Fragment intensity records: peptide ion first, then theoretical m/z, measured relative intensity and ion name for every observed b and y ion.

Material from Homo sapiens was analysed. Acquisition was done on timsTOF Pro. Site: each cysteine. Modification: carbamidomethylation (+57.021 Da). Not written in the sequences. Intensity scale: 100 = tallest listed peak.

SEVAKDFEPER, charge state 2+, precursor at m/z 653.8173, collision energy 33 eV
> 217.082: 70.80 b2
> 316.150: 64.06 b3
> 387.187: 56.20 b4
> 401.214: 38.21 y3
> 515.282: 74.17 b5
> 530.257: 11.24 y4
> 630.309: 100.00 b6
> 677.325: 59.57 y5
> 792.352: 51.71 y6
> 906.420: 10.11 b8
> 920.447: 94.38 y7
> 991.484: 44.95 y8
> 1090.553: 43.82 y9

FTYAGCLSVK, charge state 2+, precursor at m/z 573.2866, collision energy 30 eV
> 249.123: 27.86 b2
> 333.213: 37.87 y3
> 412.187: 28.56 b3
> 446.297: 40.72 y4
> 483.224: 6.43 b4
> 540.245: 20.00 b5
> 606.328: 29.30 y5
> 663.349: 100.00 y6
> 734.387: 36.43 y7
> 897.450: 65.72 y8
> 998.498: 40.72 y9

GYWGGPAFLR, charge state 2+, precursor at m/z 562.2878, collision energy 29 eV
> 288.203: 42.46 y2
> 407.171: 31.52 b3
> 464.193: 30.13 b4
> 506.309: 30.13 y4
> 603.361: 100.00 y5
> 660.383: 83.54 y6
> 717.404: 71.24 y7
> 903.484: 39.72 y8

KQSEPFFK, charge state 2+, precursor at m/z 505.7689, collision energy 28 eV
> 294.181: 52.39 y2
> 441.250: 42.85 y3
> 473.235: 64.31 b4
> 538.302: 100.00 y4
> 570.288: 30.96 b5
> 717.357: 42.85 b6
> 754.377: 60.69 y6
> 864.425: 69.04 b7
> 882.436: 63.09 y7

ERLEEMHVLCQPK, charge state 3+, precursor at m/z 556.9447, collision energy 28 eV
> 244.166: 65.33 y2
> 372.224: 35.64 y3
> 399.235: 25.73 b3
> 441.237: 99.02 y7^2+
> 463.213: 100.00 b7^2+
> 506.757: 52.49 y8^2+
> 512.748: 47.53 b8^2+
> 528.278: 46.53 b4
> 532.255: 49.51 y4
> 569.290: 77.25 b9^2+
> 645.339: 76.22 y5
> 649.305: 41.58 b10^2+
> 657.320: 54.44 b5
> 744.407: 35.64 y6
> 788.361: 33.67 b6
> 925.420: 35.64 b7
> 1024.488: 11.88 b8
> 1137.572: 35.64 b9

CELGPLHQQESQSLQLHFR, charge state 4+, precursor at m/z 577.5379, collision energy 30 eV
> 230.127: 40.92 y3^2+
> 290.081: 41.82 b2
> 322.187: 41.82 y2
> 403.165: 65.48 b3
> 459.246: 100.00 y3
> 460.186: 64.55 b4
> 558.301: 9.09 y9^2+
> 572.330: 72.71 y4
> 640.290: 52.73 b11^2+
> 700.389: 62.74 y5
> 813.473: 16.37 y6
> 900.505: 40.92 y7
> 1009.532: 17.27 y17^2+
> 1028.564: 28.17 y8
> 1063.499: 16.37 b9
> 1115.596: 38.18 y9
> 1192.542: 67.29 b10
> 1244.638: 34.55 y10
> 1372.697: 17.27 y11

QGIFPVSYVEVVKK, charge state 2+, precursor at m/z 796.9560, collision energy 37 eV
> 275.208: 54.74 y2
> 299.171: 100.00 b3
> 374.276: 74.51 y3
> 446.240: 63.18 b4
> 602.387: 86.82 y5
> 642.361: 8.49 b6
> 729.393: 26.42 b7
> 864.519: 47.17 y7
> 951.551: 46.22 y8
> 1120.567: 38.67 b10
> 1147.672: 78.32 y10
> 1294.741: 17.92 y11
> 1407.825: 33.96 y12
> 1446.799: 18.87 b13

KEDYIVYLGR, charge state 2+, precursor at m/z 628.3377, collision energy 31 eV
> 536.235: 100.00 b4
> 607.356: 65.77 y5
> 720.440: 43.43 y6
> 748.388: 75.00 b6
> 883.504: 60.55 y7
> 998.531: 47.36 y8
> 1127.573: 75.00 y9

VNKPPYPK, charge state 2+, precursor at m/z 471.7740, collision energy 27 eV
> 342.214: 42.63 b3
> 407.229: 37.21 y3
> 439.266: 24.80 b4
> 504.282: 17.83 y4
> 601.334: 100.00 y5
> 699.382: 44.19 b6
> 729.429: 41.09 y6
> 843.472: 53.47 y7

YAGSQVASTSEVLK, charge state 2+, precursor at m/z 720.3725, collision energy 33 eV
> 235.108: 47.09 b2
> 260.197: 44.21 y2
> 292.129: 34.06 b3
> 379.161: 41.31 b4
> 488.308: 13.77 y4
> 507.220: 54.35 b5
> 575.340: 32.62 y5
> 606.288: 44.21 b6
> 676.388: 6.52 y6
> 677.325: 41.31 b7
> 763.420: 47.83 y7
> 764.357: 19.57 b8
> 834.457: 100.00 y8
> 933.525: 33.33 y9
> 1061.584: 57.96 y10
> 1081.480: 15.22 b11
> 1148.616: 44.21 y11
> 1205.637: 37.67 y12
> 1276.674: 7.24 y13

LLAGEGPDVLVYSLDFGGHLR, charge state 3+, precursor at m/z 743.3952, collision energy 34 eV
> 227.175: 44.43 b2
> 288.203: 48.14 y2
> 482.283: 18.52 y4
> 484.277: 60.21 b5
> 501.262: 34.25 y9^2+
> 539.305: 41.67 y5
> 582.793: 26.86 y10^2+
> 632.328: 52.78 y11^2+
> 686.373: 53.71 y6
> 801.400: 38.89 y7
> 844.444: 59.28 y15^2+
> 852.446: 12.04 b9
> 872.954: 43.53 y16^2+
> 914.484: 44.43 y8
> 937.476: 21.30 y17^2+
> 965.530: 37.04 b10
> 965.987: 52.78 y18^2+
> 1001.505: 100.00 y19^2+
> 1001.516: 22.22 y9
> 1058.047: 11.11 y20^2+
> 1064.599: 45.36 b11
> 1164.580: 41.67 y10
> 1227.662: 20.37 b12
> 1263.648: 61.13 y11
> 1376.732: 37.04 y12
> 1475.801: 60.21 y13
> 1590.828: 48.14 y14

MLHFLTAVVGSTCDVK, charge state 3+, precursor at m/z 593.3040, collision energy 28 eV
> 355.163: 30.86 y6^2+
> 382.191: 56.79 b3
> 433.208: 49.39 y8^2+
> 521.239: 81.49 y4
> 529.259: 25.93 b4
> 622.286: 88.87 y5
> 642.343: 71.58 b5
> 709.319: 60.50 y6
> 709.352: 33.33 b13^2+
> 743.391: 23.46 b6
> 766.340: 87.65 y7
> 814.428: 91.36 b7
> 865.408: 100.00 y8
> 913.496: 23.46 b8
> 964.477: 24.69 y9